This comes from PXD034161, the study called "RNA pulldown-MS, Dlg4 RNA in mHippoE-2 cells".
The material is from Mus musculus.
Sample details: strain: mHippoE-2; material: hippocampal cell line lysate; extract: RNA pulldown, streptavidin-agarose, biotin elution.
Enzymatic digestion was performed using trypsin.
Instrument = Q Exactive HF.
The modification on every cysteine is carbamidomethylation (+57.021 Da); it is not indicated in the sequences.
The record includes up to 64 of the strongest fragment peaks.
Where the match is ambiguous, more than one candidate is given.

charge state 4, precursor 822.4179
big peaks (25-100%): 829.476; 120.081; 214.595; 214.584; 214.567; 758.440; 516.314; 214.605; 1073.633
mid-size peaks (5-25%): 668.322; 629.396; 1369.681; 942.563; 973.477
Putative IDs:
#1 AEDELLDLQDKVIQAEGSDSSTLAEIEVLR: tentative, 60%
#2 something else: tentative, 40%
Labelled peaks: 516.314 y4 | 629.396 y5 | 758.440 y6 | 829.476 y7 | 942.563 y8 | 1369.681 b12